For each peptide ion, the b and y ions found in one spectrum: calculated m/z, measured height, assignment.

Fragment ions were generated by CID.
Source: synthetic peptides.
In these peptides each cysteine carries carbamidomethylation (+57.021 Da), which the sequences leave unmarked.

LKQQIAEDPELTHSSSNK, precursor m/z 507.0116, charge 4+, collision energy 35
672.307 : 100.0 [y12++] / 707.826 : 78.8 [y13++] / 550.273 : 53.9 [y10++] / 367.184 : 38.7 [y10+++]
463.751 : 33.6 [b8++] / 607.786 : 28.7 [y11++] / 498.303 : 15.3 [b4] / 472.220 : 14.0 [y13+++]
341.716 : 12.9 [b6++] / 306.197 : 11.1 [b5++] / 406.237 : 9.8 [b7++] / 611.388 : 8.0 [b5]
405.526 : 7.9 [y11+++] / 595.287 : 7.3 [y16+++] / 682.425 : 6.9 [b6] / 437.225 : 5.5 [y8++]
926.494 : 5.4 [b8] / 242.186 : 4.3 [b2] / 764.368 : 3.9 [y14++] / 552.601 : 2.9 [y15+++]
522.252 : 2.7 [y5] / 811.467 : 2.3 [b7] / 370.245 : 2.2 [b3] / 659.311 : 1.7 [y6]
330.159 : 1.6 [y6++] / 760.358 : 1.5 [y7] / 249.655 : 1.1 [b4++] / 873.442 : 1.1 [y8]
576.798 : 1.1 [b10++] / 435.220 : 1.1 [y4] / 633.340 : 1.0 [b11++] / 261.156 : 0.6 [y2]
261.630 : 0.6 [y5++] / 559.953 : 0.4 [b15+++] / 828.397 : 0.4 [y15++] / 348.188 : 0.4 [y3]
501.746 : 0.3 [y9++] / 501.932 : 0.3 [b13+++] / 588.964 : 0.3 [b16+++] / 1099.538 : 0.2 [y10]
752.394 : 0.2 [b13++] / 892.427 : 0.2 [y16++] / 839.426 : 0.2 [b15++] / 254.124 : 0.2 [y7+++]
1002.485 : 0.1 [y9] / 291.819 : 0.1 [y8+++] / 147.113 : 0.1 [y1] / 1214.565 : 0.1 [y11]
174.598 : 0.1 [y3++] / 1152.589 : 0.1 [b10]

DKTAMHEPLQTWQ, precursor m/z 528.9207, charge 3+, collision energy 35
719.843 : 100.0 [b12++] / 626.803 : 19.2 [b11++] / 576.279 : 14.5 [b10++] / 512.250 : 8.3 [b9++]
416.214 : 7.1 [b4] / 333.156 : 5.9 [y2] / 434.203 : 5.4 [y3] / 519.754 : 5.3 [y8++]
910.409 : 3.5 [b8] / 455.708 : 3.4 [b8++] / 244.129 : 3.2 [b2] / 407.182 : 2.7 [b7++]
562.262 : 2.1 [y4] / 671.316 : 1.9 [y11++] / 813.356 : 1.6 [b7] / 684.313 : 1.1 [b6]
342.660 : 0.9 [b6++] / 675.346 : 0.8 [y5] / 585.274 : 0.6 [y9++] / 735.364 : 0.6 [y12++]
772.399 : 0.6 [y6] / 345.177 : 0.5 [b3] / 620.793 : 0.4 [y10++] / 547.254 : 0.3 [b5]
274.131 : 0.2 [b5++] / 173.092 : 0.2 [b3++] / 901.441 : 0.1 [y7] / 1151.551 : 0.1 [b10]
1252.599 : 0.1 [b11] / 1023.493 : 0.1 [b9] / 1169.541 : 0.1 [y9] / 147.076 : 0.1 [y1]

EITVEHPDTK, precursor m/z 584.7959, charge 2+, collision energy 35
921.431 : 100.0 [b8] / 248.160 : 90.7 [y2] / 926.458 : 56.9 [y8] / 460.240 : 49.6 [y4]
726.342 : 46.9 [y6] / 463.733 : 43.9 [y8++] / 709.352 : 30.0 [b6] / 597.299 : 28.0 [y5]
825.410 : 25.8 [y7] / 520.275 : 11.0 [y9++] / 461.219 : 8.1 [b8++] / 572.293 : 7.6 [b5]
243.134 : 7.0 [b2] / 344.182 : 5.1 [b3] / 413.209 : 4.9 [y7++] / 1022.479 : 4.7 [b9]
363.187 : 3.8 [y3] / 363.674 : 3.8 [y6++] / 443.250 : 3.0 [b4] / 806.404 : 1.5 [b7]
355.179 : 1.1 [b6++] / 511.743 : 1.0 [b9++] / 299.153 : 0.8 [y5++] / 1039.542 : 0.7 [y9]